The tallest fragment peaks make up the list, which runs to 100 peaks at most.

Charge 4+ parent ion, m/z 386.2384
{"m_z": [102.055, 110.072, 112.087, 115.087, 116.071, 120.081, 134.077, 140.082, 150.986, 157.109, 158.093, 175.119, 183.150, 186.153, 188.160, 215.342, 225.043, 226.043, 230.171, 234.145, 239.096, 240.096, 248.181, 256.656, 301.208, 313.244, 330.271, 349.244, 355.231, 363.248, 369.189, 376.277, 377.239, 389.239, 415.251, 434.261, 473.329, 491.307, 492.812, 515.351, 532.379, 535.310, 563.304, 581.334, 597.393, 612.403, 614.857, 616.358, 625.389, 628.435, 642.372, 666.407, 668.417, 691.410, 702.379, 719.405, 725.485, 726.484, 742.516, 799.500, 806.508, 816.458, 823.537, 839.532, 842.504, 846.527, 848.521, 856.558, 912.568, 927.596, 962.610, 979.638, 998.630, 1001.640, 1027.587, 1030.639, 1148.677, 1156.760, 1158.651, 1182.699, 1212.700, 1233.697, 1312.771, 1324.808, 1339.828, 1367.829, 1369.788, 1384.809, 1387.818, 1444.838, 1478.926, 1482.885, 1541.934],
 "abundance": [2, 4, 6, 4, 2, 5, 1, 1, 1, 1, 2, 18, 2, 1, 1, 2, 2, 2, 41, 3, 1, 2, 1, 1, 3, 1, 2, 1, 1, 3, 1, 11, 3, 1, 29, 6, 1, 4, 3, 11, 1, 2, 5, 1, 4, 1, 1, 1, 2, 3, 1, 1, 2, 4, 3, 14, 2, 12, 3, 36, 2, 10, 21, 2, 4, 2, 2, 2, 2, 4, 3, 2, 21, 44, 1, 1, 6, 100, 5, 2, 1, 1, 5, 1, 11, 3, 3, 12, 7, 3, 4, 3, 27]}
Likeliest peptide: (tmt)-FGERPPPK(tmt)R [very strong, 99%]
PTMs: a TMT 6/10/11-plex tag on the N-terminus and a TMT 6/10/11-plex tag on K8; Elemental formula: C65[13C]8H118N18[15N]2O16; Calculated mass: 1540.9244 Da; Matched intensity: 37%; Bond coverage: 7 of 8; From protein: Recombining binding protein suppressor of hairless (RBPJ, Q06330); Protein's organism: Homo sapiens
Ions assigned: 230.171: cleaved tag; 1541.934: p; 823.537: y5; 175.119: y1; 719.405: b4; 726.484: y4; 515.351: y2-NH3; 1339.828: a8; 816.458: b5; 1148.677: y8-NH3; 434.261: b2; 112.087: Imm-R-NH3; 563.304: b3; 120.081: Imm-F; 691.410: a4; 702.379: b4-NH3; 377.239: b1; 962.610: y6-NH3; 1367.829: b8; 158.093: y1-NH3; 979.638: y6; 535.310: a3; 102.055: Imm-E; 806.508: y5-NH3; 349.244: a1; 355.231: y4-NH3++; 157.109: y1-H2O; 389.239: y8+++; 612.403: y3-NH3; 532.379: y2

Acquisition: The sample derives from Homo sapiens. Conditions of this sample: strain: iPSC line with NKX2-1 GFP and SFTPC tdTomato reporters; material: iPSC-derived alveolar epithelial type 2 cells; genotype: doxycycline-inducible KRAS G12D in AAVS1; extract: whole proteome; tmt mix: doxycycline vs vehicle. Enzymatic digestion was performed using trypsin. Spectra were acquired on Q Exactive HF-X. Processing: isotope clusters collapsed and converted to charge 1; other peaks left as measured.